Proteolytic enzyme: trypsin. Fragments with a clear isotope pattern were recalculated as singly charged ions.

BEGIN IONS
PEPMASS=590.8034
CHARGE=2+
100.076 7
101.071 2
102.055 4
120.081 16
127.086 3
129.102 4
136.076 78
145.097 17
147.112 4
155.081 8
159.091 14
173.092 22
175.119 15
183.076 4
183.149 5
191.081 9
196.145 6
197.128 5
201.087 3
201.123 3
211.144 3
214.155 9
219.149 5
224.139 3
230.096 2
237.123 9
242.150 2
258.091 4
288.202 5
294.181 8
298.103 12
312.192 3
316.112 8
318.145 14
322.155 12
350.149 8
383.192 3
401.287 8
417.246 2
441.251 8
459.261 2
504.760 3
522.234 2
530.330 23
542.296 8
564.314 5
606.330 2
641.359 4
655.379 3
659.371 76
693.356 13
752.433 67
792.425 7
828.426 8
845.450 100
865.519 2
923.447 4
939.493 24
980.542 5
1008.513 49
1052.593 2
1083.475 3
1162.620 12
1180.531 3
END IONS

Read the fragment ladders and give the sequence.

From precursor m/z 590.8034 and charge 2+, the neutral mass comes to 1179.592 Da.

From a start of water plus a proton (19.018), the y ions read from the C-terminal end:
y1 175.119: +156.101 = R
y2 288.202: +113.083 = L/I
y3 401.287: +113.085 = L/I
y4 530.330: +129.043 = E
y5 659.371: +129.041 = E
y6 845.450: +186.079 = W
y7 1008.513: +163.063 = Y
Remainder from the last y ion to MH+: 172.09 = possibly A + T

The b series goes from the N-terminus, and its starting value is a proton (1.007):
b2 173.092: +172.085 = possibly A + T
b4 522.234: +349.142 = possibly W + Y

What the steps support is [172.085]YWEELLR; they leave the rest open. Mass does not tell L from I, so L stands for either.

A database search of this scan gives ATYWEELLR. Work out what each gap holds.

- AT: calculated 172.085, observed 172.085
Total: 1179.592 Da calculated, 1179.592 Da from the precursor.

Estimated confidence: secure, 99%
Peak labels:
175.119  y1
288.202  y2
401.287  y3
530.330  y4
659.371  y5
845.450  y6
1008.513  y7
504.760  y7²⁺
173.092  b2
522.234  b4
641.359  y5-H2O
828.426  y6-NH3
155.081  b2-H2O
318.145  b3-H2O
145.097  a2
322.155  internal-YW-CO
350.149  internal-YW
102.055  Imm-E
136.076  Imm-Y
159.091  Imm-W